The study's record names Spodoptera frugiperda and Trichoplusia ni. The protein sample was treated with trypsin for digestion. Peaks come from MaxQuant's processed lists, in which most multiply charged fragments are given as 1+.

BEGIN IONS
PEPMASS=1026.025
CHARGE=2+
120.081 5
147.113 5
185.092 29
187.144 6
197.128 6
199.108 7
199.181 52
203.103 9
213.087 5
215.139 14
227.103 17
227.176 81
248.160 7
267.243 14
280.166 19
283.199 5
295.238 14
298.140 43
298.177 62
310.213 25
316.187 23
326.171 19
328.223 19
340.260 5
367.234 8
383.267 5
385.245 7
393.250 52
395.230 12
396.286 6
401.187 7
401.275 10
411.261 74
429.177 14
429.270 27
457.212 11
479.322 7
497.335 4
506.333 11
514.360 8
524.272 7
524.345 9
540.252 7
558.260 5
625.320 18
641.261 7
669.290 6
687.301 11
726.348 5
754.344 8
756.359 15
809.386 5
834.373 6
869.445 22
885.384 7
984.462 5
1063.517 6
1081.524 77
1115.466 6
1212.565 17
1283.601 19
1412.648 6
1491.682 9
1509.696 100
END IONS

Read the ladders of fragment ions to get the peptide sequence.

The neutral mass calculated from the precursor m/z 1026.025 and charge 2+ is 2050.035 Da.

The y-ion series, read from the C-terminus, with a start of 19.018 (water plus a proton):
y1 147.113: +128.095 = K
y2 248.160: +101.047 = T
y3 395.230: +147.070 = F
y4 524.272: +129.042 = E
y5 625.320: +101.048 = T
y6 756.359: +131.039 = M
y7 869.445: +113.086 = L/I
y8 984.462: +115.017 = D
y9 1081.524: +97.062 = P
y10 1212.565: +131.041 = M
y11 1283.601: +71.036 = A
y12 1412.648: +129.047 = E
y13 1509.696: +97.048 = P
Delta mass, final y ion to intact peptide (MH+): 541.35 = a stretch that the mass alone does not identify

b series read N-terminus first; origin at a proton (1.007):
b2 227.176: +226.169 = tentatively L/I + L/I
b3 328.223: +101.047 = T
b4 429.270: +101.047 = T

Between the cleavages of b 429.270 and y 1509.696, by the precursor mass: 113.08 = L/I

Reading, N- to C-terminus: [gap 226.169]TTLPEAMPDLMTEFTK (unresolved stretches are given as masses). I and L are not distinguished.

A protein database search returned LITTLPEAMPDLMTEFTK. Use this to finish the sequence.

Gap 226.169 -> LI (226.168)
The whole peptide comes to 2050.037 Da, against 2050.035 measured.

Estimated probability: 99%
Marked peaks: 147.113 (y1), 248.160 (y2), 395.230 (y3), 524.272 (y4), 625.320 (y5), 756.359 (y6), 869.445 (y7), 984.462 (y8), 1081.524 (y9), 1212.565 (y10), 1283.601 (y11), 1412.648 (y12), 1509.696 (y13), 227.176 (b2), 328.223 (b3), 429.270 (b4), 1063.517 (y9-H2O), 1491.682 (y13-H2O), 310.213 (b3-H2O), 411.261 (b4-H2O), 524.345 (b5-H2O), 199.181 (a2), 401.275 (a4), 185.092 (internal PD-CO), 187.144 (internal IT-CO), 197.128 (internal IT-H2O), 199.108 (internal PE-CO), 203.103 (internal TT), 213.087 (internal PD), 215.139 (internal IT), 227.103 (internal PE), 298.140 (internal PEA), 298.177 (internal ITT-H2O), 316.187 (internal ITT), 326.171 (internal PDL), 429.177 (internal PEAM), 457.212 (internal MPDL), 558.260 (internal PDLMT), 641.261 (internal PEAMPD), 687.301 (internal PDLMTE), 120.081 (F immonium)